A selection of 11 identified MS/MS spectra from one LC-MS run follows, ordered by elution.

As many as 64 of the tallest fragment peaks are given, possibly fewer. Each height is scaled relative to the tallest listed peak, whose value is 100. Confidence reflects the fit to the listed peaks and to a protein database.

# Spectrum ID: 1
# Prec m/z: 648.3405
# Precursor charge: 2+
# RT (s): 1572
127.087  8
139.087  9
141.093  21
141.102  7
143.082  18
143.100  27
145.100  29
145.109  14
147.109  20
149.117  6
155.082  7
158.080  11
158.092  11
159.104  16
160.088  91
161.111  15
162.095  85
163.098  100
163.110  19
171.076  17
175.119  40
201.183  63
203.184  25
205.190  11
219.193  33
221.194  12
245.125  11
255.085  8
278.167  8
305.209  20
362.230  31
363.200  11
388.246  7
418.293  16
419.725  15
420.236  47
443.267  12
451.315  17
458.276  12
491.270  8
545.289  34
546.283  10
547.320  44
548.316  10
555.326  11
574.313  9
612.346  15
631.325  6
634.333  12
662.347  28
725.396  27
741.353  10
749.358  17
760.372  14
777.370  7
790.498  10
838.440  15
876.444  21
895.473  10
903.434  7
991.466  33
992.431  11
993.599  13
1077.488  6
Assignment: [iTRAQ8plex]-DVDDATLSR
How sure: confident, 99%
Lower-ranked matches: none found
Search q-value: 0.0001
Measured neutral mass: 1294.666 Da
Fragment ions:
420.236,b1
547.320,y5
175.119,y1
662.347,y6
876.444,y8
749.358,b4
458.276,y4-18
634.333,b3
158.092,y1-17
245.125,y2-17
777.370,y7
903.434,b6-18

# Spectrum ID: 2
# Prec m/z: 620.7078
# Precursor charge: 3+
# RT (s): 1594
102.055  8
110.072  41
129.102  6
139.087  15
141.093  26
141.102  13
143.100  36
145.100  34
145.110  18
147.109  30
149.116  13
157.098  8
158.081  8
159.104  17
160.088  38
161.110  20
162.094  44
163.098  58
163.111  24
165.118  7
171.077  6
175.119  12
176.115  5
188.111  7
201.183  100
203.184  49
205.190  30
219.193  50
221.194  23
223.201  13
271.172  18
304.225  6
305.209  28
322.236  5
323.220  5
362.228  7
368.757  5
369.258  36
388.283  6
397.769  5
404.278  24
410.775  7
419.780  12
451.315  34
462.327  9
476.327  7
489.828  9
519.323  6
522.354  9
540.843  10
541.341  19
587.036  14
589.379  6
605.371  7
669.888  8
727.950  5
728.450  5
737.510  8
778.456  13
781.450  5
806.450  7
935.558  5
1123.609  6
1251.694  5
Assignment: [iTRAQ8plex]-K[iTRAQ8plex]TLEEEAK[iTRAQ8plex]
How sure: fairly confident, 90%
Lower-ranked matches: none found
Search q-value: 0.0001
Measured neutral mass: 1859.102 Da
Fragment ions:
369.258,b1^2
451.315,y1
305.209,tag ion
419.780,b2^2
540.843,b4^2
522.354,y2
737.510,b1
669.888,b6^2
102.055,imm(E)
605.371,b5^2
476.327,b3^2
410.775,b2-18^2
1123.609,y7

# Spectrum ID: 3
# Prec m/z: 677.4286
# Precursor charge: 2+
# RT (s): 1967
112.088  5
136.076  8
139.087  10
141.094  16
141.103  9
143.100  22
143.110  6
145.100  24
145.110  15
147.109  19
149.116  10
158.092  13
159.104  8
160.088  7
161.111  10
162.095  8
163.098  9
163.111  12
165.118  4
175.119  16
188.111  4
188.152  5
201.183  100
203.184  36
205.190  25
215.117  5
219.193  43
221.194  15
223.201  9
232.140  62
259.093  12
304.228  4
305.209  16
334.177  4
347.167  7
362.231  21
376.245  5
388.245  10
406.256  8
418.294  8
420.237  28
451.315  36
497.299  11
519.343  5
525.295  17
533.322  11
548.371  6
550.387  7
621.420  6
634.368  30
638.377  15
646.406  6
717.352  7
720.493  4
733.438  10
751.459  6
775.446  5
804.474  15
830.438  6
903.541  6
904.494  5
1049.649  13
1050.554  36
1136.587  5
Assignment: [iTRAQ8plex]-TLDVAVK[iTRAQ8plex]
How sure: fairly confident, 90%
Lower-ranked matches: none found
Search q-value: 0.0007
Measured neutral mass: 1352.843 Da
Fragment ions:
451.315,y1
634.368,b3
305.209,tag ion
804.474,b5
733.438,b4
406.256,b1
550.387,y2
903.541,b6
621.420,y3
519.343,b2
720.493,y4
Further peaks fit a co-eluting peptide: [iTRAQ8plex]-GYILQEDGR/2 at m/z 677.87, with y1 175.119, y2 232.140, y3 347.167, b2 525.295, b3 638.377, y6 717.352, b4 751.459, y7 830.438

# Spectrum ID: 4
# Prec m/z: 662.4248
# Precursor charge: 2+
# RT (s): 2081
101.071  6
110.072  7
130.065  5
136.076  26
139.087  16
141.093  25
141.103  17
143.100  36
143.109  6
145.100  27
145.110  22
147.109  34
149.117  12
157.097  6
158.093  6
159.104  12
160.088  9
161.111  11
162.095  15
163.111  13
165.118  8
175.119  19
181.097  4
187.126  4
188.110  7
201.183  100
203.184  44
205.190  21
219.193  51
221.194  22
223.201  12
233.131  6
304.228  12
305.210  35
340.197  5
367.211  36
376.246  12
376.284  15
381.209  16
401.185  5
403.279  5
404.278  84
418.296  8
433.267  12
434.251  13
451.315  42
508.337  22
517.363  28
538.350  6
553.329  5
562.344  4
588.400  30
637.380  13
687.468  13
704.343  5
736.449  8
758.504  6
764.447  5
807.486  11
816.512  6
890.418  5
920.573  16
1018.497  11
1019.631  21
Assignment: [iTRAQ8plex]-VLAVEGK[iTRAQ8plex]
How sure: confident, 99%
Lower-ranked matches: none found
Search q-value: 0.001
Measured neutral mass: 1322.835 Da
Fragment ions:
404.278,b1
451.315,y1
305.210,tag ion
588.400,b3
517.363,b2
508.337,y2
920.573,y6
376.284,a1
637.380,y3
687.468,b4
807.486,y5
736.449,y4
816.512,b5

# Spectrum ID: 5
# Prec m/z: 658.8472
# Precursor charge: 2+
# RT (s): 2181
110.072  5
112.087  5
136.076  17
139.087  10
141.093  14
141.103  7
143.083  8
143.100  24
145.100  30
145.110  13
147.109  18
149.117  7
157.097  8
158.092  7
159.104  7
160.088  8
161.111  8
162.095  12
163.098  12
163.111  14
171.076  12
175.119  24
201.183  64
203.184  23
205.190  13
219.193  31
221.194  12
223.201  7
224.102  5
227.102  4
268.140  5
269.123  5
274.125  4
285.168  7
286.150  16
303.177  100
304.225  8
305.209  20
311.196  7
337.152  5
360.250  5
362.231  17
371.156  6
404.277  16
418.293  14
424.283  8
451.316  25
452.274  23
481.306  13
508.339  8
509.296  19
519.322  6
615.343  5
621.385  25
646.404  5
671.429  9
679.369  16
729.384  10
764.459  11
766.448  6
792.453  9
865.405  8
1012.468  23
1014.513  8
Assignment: [iTRAQ8plex]-FYNIGDQR
How sure: confident, 98%
Lower-ranked matches: none found
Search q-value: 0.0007
Measured neutral mass: 1315.680 Da
Fragment ions:
303.177,y2
175.119,y1
452.274,b1
305.209,tag ion
136.076,imm(Y)
286.150,y2-17
729.384,b3
424.283,a1
1014.513,b6
865.405,y7
285.168,y2-18
158.092,y1-17
615.343,b2
112.087,imm(R-17)

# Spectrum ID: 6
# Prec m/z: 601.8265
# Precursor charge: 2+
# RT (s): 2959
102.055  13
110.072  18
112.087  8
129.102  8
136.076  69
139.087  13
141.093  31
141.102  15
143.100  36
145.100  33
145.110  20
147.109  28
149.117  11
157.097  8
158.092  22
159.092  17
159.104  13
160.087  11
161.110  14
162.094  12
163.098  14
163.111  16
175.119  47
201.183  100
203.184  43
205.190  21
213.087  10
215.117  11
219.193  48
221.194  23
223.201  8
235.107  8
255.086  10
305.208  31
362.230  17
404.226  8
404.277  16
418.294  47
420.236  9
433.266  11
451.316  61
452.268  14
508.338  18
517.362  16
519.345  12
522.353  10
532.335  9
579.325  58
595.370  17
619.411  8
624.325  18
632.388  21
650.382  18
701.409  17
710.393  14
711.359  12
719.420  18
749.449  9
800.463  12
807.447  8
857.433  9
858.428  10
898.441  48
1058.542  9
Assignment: [iTRAQ8plex]-GFDSFLGR
How sure: fairly confident, 90%
Lower-ranked matches: none found
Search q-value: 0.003
Measured neutral mass: 1201.638 Da
Fragment ions:
579.325,y5
175.119,y1
158.092,y1-17
624.325,b3
362.230,b1
711.359,b4
215.117,y2-17
858.428,b5
112.087,imm(R-17)

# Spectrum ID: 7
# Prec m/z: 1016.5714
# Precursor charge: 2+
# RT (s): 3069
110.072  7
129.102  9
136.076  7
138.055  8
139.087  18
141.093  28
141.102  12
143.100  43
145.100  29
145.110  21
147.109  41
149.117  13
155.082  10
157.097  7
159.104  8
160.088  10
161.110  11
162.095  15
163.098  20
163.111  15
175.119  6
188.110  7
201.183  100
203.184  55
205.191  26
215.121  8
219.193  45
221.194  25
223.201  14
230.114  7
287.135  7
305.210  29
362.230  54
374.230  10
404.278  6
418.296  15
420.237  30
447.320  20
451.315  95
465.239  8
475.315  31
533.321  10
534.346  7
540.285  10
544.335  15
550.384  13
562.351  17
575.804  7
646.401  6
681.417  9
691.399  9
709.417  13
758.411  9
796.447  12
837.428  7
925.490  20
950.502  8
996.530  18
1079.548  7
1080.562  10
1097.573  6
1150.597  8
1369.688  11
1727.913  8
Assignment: [iTRAQ8plex]-GLSFSEATASNLVK[iTRAQ8plex]
How sure: confident, 99%
Lower-ranked matches: none found
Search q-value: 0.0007
Measured neutral mass: 2031.128 Da
Fragment ions:
451.315,y1
362.230,b1
475.315,b2
305.210,tag ion
447.320,a2
925.490,b6
996.530,b7
562.351,b3
544.335,b3-18
550.384,y2
709.417,b4
796.447,b5
1369.688,b11
691.399,b4-18
681.417,a4
1150.597,b9-18
1079.548,b8-18
534.346,a3
1097.573,b8

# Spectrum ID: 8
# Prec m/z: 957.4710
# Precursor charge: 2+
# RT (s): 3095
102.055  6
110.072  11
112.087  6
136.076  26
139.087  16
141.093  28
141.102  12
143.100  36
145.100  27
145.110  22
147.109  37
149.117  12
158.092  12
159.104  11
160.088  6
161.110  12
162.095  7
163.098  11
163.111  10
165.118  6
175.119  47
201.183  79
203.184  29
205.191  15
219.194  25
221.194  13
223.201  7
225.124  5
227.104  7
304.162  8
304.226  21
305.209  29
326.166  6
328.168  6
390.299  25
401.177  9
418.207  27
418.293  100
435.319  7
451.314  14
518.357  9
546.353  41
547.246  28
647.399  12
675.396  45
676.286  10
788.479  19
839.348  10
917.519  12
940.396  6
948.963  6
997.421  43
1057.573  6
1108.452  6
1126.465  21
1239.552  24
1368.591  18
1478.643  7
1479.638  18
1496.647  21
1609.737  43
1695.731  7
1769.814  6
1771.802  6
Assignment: [iTRAQ8plex]-LQELEGTYEENER
How sure: confident, 99%
Lower-ranked matches: none found
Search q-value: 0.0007
Measured neutral mass: 1912.927 Da
Fragment ions:
418.293,b1
175.119,y1
675.396,b3
997.421,y8
546.353,b2
547.246,y4
418.207,y3
136.076,imm(Y)
390.299,a1
1239.552,y10
1126.465,y9
1496.647,y12
788.479,b4
1368.591,y11
1479.638,y12-17
917.519,b5
647.399,a3
158.092,y1-17
839.348,y6
676.286,y5
518.357,a2
401.177,y3-17
304.162,y2
1478.643,y12-18
948.963,parent-17^2
940.396,y7
1108.452,y9-18
1057.573,b7-18
102.055,imm(E)
112.087,imm(R-17)

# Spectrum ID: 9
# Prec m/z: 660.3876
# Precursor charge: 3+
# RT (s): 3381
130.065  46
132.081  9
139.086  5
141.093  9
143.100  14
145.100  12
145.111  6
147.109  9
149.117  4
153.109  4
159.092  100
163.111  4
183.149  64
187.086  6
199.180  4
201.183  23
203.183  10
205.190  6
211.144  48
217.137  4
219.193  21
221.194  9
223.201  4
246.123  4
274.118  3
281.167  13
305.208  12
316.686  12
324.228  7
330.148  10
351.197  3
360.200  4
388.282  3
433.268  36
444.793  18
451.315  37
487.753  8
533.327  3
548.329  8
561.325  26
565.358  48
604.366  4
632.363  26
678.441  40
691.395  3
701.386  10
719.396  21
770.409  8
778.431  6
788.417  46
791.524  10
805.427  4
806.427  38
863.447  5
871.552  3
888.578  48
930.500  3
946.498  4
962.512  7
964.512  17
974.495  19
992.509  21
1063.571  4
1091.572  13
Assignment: [iTRAQ8plex]-QQASSWVPLLNK[iTRAQ8plex]
How sure: confident, 99%
Lower-ranked matches: none found
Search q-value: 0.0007
Measured neutral mass: 1978.141 Da
Fragment ions:
159.092,imm(W)
183.149,int(PL-28)
565.358,y2
888.578,y5
211.144,int(PL)
788.417,b5-18
678.441,y3
806.427,b5
451.315,y1
433.268,b1
632.363,b3
561.325,b2
719.396,b4
992.509,b6
974.495,b6-18
444.793,y5^2
964.512,a6
1091.572,b7
305.208,tag ion
791.524,y4
701.386,b4-18
548.329,y2-17
324.228,int(PLL)
778.431,a5
604.366,a3
246.123,int(SW-28)
1063.571,a7
274.118,int(SW)
871.552,y5-17
533.327,a2

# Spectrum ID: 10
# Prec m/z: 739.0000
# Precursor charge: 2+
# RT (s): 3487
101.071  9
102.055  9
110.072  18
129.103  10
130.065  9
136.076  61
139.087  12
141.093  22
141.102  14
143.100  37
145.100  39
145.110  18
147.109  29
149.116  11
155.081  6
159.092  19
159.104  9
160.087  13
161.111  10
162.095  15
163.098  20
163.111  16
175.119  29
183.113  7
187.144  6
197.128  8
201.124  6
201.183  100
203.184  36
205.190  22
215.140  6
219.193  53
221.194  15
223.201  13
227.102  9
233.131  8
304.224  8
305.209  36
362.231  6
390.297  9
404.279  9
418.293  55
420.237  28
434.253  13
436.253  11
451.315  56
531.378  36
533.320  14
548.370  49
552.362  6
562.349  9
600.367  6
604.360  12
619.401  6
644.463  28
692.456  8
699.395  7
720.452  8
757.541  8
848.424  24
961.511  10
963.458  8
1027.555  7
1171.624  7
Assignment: [iTRAQ8plex]-LLLITAPK[iTRAQ8plex]
How sure: confident, 99%
Lower-ranked matches: none found
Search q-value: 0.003
Measured neutral mass: 1475.985 Da
Fragment ions:
451.315,y1
418.293,b1
548.370,y2
305.209,tag ion
531.378,b2
644.463,b3
390.297,a1
757.541,b4
720.452,y4
619.401,y3
Further peaks fit a co-eluting peptide: [iTRAQ8plex]-DLAEDLYDGQVLQK[iTRAQ8plex]/3 at m/z 739.07, with b2 533.320, b3 604.360, y3 692.456, b5 848.424, b6 961.511

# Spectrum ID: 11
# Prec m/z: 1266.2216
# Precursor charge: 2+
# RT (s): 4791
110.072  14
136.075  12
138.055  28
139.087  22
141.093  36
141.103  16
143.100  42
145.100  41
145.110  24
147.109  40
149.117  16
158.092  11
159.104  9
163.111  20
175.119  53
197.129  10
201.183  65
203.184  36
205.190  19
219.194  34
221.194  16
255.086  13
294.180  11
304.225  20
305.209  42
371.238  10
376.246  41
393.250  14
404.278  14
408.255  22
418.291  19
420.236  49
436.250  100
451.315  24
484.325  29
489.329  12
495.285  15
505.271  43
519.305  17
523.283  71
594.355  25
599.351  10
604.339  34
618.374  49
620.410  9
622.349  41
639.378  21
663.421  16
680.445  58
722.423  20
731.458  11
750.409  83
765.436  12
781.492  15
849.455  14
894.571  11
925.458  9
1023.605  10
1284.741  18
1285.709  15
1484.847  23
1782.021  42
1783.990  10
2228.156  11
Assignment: [iTRAQ8plex]-MSVQPTVSLGGFEITPPVVLR
How sure: fairly confident, 90%
Lower-ranked matches: none found
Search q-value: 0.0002
Measured neutral mass: 2530.429 Da
Fragment ions:
436.250,b1
750.409,b4
523.283,b2
680.445,y6
175.119,y1
505.271,b2-18
1782.021,y17
305.209,tag ion
622.349,b3
604.339,b3-18
594.355,a3
1484.847,y14
408.255,a1
1284.741,y12
663.421,y6-17
495.285,a2
781.492,y7
393.250,int(PPVV)
894.571,y8
158.092,y1-17
294.180,int(PPV)
197.129,int(PV)
1023.605,y9
Further peaks fit a co-eluting peptide: [iTRAQ8plex]-ALEILQEEDLIDEDDIPVR/2 at m/z 1265.17, with y3 371.238, y4 484.325, b2 489.329, y5 599.351, b3 618.374, b4 731.458

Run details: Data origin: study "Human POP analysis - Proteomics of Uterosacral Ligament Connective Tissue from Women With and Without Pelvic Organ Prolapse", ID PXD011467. The sample derives from Homo sapiens. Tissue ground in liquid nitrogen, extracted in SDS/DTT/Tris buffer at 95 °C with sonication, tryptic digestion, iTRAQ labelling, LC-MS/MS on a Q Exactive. The sample: material: uterosacral ligament connective tissue. Protease for the digest: trypsin. The mass spectrometer used for acquisition was Q Exactive.